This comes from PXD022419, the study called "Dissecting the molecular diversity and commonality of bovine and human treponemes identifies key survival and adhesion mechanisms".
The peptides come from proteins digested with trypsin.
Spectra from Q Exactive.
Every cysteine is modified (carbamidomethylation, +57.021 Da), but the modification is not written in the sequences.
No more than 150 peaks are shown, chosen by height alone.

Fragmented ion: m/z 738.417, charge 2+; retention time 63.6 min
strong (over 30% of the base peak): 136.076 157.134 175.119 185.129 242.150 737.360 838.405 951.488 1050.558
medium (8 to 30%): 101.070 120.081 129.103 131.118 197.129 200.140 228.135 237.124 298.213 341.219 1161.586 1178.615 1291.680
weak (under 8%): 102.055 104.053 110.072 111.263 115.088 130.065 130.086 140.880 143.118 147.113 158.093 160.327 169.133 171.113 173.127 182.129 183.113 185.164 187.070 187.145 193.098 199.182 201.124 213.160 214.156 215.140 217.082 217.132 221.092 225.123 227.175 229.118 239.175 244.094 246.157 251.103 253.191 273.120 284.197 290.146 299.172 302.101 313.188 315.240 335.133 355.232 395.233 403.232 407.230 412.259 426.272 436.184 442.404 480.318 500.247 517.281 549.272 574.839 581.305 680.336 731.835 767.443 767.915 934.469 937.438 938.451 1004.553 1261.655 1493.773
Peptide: AILQVLTGYNIDR
Posterior probability: 99%
Calculated mass: 1474.8144 Da; Intensity explained: 71%; Observed mass: 1474.819 Da; Order not shown by the fragments: A1-I2, T7-G8, Y9-N10
Ion assignments: y1 at 175.119, y2 at 290.146, y3 at 403.232, y5 at 680.336, y7 at 838.405, y8 at 951.488, y9 at 1050.558, y10 at 1178.615, b2 at 185.129, b3 at 298.213, b4 at 426.272, y1-NH3 at 158.093, y2-NH3 at 273.120, y4-NH3 at 500.247, y8-NH3 at 934.469, y10-NH3 at 1161.586, a2 at 157.134, VL-CO internal at 185.164, LT-CO internal at 187.145, GY-CO internal at 193.098, LT-H2O internal at 197.129, IL-CO internal at 199.182, QV-CO internal at 200.140, ID-CO internal at 201.124, VL internal at 213.160, LQ-CO internal at 214.156, LT internal at 215.140, GY internal at 221.092, IL internal at 227.175, QV internal at 228.135, ID internal at 229.118, LQ internal at 242.150, GYN internal at 335.133, LQV internal at 341.219, ILQ internal at 355.232, TGYN internal at 436.184, immonium Q at 101.070, immonium Y at 136.076